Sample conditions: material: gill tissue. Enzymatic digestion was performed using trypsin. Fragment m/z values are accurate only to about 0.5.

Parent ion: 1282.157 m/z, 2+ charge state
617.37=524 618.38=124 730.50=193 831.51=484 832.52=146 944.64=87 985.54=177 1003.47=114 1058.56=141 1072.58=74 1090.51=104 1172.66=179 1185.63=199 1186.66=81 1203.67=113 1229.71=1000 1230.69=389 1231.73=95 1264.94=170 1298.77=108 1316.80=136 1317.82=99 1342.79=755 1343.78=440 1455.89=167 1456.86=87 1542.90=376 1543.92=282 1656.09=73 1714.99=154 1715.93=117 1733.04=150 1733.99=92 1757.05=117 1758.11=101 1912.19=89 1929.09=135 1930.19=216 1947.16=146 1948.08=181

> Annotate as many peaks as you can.
617.37 [y6] | 730.50 [y7 +I] | 831.51 [y8 +T] | 944.64 [y9 +I] | 1058.56 [y10 +N] | 1172.66 [y11 +N] | 1229.71 [y12 +G] | 1342.79 [y13 +L] | 1455.89 [y14 +I] | 1542.90 [y15 +S] | 1656.09 [y16 +L] | 1757.05 [y17 +T] | 1733.04 [b17] | 1947.16 [b19 +TI] | 1003.47 [b10-H2O] | 1090.51 [b11-H2O] | 1203.67 [b12-H2O] | 1316.80 [b13-H2O] | 1714.99 [b17-H2O] | 1929.09 [b19-H2O] | 618.38 [y6 isotope] | 832.52 [y8 isotope] | 1230.69 [y12 isotope] | 1317.82 [b13-H2O isotope] | 1343.78 [y13 isotope] | 1456.86 [y14 isotope] | 1543.92 [y15 isotope] | 1733.99 [b17 isotope] | 1758.11 [y17 isotope] | 1948.08 [b19 isotope]

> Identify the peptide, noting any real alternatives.
ESGGTVFETLSILGNNITIGGVDNR
Confidence in the match: very strong